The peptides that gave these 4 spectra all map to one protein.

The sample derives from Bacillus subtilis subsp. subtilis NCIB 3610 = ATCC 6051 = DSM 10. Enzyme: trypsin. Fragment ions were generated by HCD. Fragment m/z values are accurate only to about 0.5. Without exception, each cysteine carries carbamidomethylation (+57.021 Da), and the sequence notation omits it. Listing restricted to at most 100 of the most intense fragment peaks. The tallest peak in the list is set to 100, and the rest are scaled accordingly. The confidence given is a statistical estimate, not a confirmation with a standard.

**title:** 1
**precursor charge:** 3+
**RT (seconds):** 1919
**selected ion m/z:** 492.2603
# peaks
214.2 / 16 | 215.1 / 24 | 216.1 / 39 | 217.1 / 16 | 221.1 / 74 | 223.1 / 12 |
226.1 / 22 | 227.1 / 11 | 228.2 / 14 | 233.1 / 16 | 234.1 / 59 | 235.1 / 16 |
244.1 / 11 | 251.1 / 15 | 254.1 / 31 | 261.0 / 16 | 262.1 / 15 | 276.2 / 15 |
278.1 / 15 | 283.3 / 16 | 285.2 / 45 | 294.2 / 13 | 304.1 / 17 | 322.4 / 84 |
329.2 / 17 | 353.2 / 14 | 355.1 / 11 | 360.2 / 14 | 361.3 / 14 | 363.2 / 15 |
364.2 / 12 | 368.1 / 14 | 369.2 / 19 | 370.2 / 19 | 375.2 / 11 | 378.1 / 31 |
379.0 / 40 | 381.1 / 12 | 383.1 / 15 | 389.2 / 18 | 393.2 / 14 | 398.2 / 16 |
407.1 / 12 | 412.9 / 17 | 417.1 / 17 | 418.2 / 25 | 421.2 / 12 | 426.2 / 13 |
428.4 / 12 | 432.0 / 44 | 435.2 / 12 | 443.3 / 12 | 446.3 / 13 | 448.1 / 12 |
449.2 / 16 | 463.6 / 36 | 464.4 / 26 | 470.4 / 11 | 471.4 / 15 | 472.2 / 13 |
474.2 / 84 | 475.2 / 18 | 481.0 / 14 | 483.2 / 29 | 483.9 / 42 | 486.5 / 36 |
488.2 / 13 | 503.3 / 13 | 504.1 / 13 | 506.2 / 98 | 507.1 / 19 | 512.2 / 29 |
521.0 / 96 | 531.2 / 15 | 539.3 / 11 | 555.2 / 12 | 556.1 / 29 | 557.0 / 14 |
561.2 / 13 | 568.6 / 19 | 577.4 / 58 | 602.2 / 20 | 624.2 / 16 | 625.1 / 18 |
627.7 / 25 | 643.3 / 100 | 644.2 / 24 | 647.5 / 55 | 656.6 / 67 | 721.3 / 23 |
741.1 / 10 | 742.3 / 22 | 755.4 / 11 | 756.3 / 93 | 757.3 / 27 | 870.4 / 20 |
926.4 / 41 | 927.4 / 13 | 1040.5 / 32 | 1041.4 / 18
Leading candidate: YGTLNGIIHGAGSSK
Certainty: very strong
Peak annotations: b2 = 221.1, y2 = 234.1, b3-H2O or y3-NH3 = 304.1, y7 2+ = 322.4, b7 2+ or y4-H2O = 360.2, y4 = 378.1, y8 2+ = 379.0, b4-H2O or b8 2+ = 417.1, b4 or y9 2+ = 435.2, y5 = 449.2, y10 2+ = 463.6, p-H2O 3+ = 486.5, y6-H2O = 488.2, y6 = 506.2, y6 isotope = 507.1, y11 2+ = 521.0, b5-H2O = 531.2, y12 2+ = 577.4, y13 2+ = 627.7, y7 = 643.3, y7 isotope = 644.2, y14 2+ = 656.6, y8 = 756.3, y8 isotope = 757.3, y10 = 926.4, y10 isotope = 927.4, y11 = 1040.5, y11 isotope = 1041.4

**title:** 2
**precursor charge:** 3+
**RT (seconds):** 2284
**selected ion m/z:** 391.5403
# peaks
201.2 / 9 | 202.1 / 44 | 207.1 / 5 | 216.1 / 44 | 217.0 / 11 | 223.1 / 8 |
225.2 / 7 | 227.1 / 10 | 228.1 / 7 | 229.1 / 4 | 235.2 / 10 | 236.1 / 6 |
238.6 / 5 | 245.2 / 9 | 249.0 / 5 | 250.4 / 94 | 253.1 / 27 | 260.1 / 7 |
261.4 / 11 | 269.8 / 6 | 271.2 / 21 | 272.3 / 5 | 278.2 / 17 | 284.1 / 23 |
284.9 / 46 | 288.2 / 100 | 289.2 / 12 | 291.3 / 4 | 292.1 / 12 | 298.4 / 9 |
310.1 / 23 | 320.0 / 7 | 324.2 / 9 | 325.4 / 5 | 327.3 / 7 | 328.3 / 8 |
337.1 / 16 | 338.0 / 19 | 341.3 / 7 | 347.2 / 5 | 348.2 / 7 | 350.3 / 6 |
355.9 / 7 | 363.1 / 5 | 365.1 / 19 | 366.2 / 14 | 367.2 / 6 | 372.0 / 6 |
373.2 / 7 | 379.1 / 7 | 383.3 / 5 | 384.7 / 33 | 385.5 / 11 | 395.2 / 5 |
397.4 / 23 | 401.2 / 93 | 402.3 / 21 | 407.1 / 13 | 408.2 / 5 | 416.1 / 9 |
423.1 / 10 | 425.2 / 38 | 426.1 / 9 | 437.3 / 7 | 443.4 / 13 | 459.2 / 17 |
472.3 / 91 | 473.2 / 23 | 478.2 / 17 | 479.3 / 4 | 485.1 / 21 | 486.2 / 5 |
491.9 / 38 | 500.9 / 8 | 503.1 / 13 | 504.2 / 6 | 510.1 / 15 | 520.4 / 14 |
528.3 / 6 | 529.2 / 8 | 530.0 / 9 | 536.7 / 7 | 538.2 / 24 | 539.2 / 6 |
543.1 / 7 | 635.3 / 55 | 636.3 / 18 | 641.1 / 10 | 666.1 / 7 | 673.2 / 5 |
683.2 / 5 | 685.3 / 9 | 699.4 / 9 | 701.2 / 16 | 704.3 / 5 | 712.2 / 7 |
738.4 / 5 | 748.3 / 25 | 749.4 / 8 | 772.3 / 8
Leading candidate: DGDHIYALLR
Certainty: very strong
Peak annotations: y3 2+ = 201.2, a3 = 260.1, y2 = 288.2, y3-H2O = 383.3, y3 = 401.2, y3 isotope = 402.3, b4-H2O = 407.1, b4-H2O isotope = 408.2, b4 = 425.2, b4 isotope = 426.1, y7 2+ or b8 2+ = 443.4, y4 = 472.3, y4 isotope = 473.2, y8 2+ = 500.9, y9 2+ = 529.2, b5 = 538.2, b5 isotope = 539.2, y5 = 635.3, y5 isotope = 636.3, b6 = 701.2, y6 = 748.3, y6 isotope = 749.4, b7 = 772.3

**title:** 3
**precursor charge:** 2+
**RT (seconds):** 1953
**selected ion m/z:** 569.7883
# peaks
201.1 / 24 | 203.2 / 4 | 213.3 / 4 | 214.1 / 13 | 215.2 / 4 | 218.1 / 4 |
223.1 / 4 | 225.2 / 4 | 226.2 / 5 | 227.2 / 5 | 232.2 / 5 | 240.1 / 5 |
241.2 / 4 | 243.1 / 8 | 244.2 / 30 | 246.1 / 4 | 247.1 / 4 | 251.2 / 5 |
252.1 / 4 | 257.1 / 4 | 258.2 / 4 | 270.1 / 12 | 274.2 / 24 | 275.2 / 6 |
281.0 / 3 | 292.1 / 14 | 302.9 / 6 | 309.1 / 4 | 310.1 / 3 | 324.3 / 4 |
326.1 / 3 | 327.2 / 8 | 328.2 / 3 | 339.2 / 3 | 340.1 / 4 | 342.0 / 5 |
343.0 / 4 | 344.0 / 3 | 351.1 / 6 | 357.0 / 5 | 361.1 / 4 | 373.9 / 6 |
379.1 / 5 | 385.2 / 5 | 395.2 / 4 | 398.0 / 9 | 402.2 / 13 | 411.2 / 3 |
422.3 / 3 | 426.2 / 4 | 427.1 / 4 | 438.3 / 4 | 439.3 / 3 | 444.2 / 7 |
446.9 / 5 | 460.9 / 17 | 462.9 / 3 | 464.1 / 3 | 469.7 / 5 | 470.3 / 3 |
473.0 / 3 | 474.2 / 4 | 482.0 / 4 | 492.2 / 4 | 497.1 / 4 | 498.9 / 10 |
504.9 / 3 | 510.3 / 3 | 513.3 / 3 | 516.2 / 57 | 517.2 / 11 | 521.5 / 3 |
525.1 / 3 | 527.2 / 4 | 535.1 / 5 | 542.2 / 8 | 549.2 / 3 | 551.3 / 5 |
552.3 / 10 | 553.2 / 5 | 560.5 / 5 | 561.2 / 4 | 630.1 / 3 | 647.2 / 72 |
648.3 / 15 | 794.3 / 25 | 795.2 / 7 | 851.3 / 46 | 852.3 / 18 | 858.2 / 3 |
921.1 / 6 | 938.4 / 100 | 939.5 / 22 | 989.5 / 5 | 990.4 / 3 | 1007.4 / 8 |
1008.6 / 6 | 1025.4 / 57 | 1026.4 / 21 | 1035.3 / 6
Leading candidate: LSSGFMNQVR
Certainty: very strong
Peak annotations: b2 = 201.1, y2-NH3 = 257.1, b3-H2O = 270.1, y2 = 274.2, b4-H2O = 327.2, y6 2+ = 398.0, y3 = 402.2, y8-H2O 2+ = 460.9, b5-H2O = 474.2, b5 = 492.2, y4 = 516.2, y4 isotope = 517.2, y5 = 647.2, y5 isotope = 648.3, y6 = 794.3, y6 isotope = 795.2, y7 = 851.3, y7 isotope = 852.3, y8 = 938.4, y8 isotope = 939.5, y9-H2O = 1007.4, y9-H2O isotope = 1008.6, y9 = 1025.4, y9 isotope = 1026.4

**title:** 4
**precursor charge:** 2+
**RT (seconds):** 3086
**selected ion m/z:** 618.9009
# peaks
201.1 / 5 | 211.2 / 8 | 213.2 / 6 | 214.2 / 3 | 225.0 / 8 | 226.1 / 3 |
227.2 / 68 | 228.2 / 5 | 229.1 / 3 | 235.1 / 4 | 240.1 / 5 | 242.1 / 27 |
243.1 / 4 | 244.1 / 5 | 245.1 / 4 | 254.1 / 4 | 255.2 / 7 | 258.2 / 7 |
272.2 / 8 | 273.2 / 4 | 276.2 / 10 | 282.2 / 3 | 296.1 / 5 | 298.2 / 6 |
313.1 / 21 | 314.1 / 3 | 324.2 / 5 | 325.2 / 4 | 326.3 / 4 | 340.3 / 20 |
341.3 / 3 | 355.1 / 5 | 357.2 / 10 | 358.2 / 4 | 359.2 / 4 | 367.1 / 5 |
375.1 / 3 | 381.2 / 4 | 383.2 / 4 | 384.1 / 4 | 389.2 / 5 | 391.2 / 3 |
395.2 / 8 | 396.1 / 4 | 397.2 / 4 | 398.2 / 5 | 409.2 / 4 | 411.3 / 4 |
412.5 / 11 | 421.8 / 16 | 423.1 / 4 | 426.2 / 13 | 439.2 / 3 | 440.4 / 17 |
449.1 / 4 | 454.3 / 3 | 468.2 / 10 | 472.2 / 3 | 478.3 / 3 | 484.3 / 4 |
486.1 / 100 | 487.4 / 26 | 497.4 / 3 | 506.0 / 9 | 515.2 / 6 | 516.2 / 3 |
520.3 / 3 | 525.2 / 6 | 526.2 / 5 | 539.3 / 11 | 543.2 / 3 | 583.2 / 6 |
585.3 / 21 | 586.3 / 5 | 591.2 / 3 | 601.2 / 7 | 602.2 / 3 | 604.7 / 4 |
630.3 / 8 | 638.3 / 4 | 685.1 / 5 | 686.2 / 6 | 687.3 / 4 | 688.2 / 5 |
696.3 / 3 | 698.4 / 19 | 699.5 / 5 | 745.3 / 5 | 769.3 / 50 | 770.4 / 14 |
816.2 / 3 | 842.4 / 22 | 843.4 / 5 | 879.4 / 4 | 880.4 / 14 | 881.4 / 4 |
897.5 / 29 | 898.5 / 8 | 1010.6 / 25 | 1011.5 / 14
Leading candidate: IIIQAIVPLEK
Certainty: very strong
Peak annotations: b2 = 227.2, y2 = 276.2, b3 = 340.3, y3 = 389.2, b4 = 468.2, y4 = 486.1, y9 2+ = 506.0, b5 = 539.3, y5 = 585.3, y5 isotope = 586.3, y6 = 698.4, y6 isotope = 699.5, y7 = 769.3, y7 isotope = 770.4, y8-H2O = 879.4, y8-NH3 = 880.4, y8-NH3 isotope = 881.4, y8 = 897.5, y8 isotope = 898.5, y9 = 1010.6, y9 isotope = 1011.5

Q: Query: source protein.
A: Polyketide synthase PksJ (pksJ, P40806).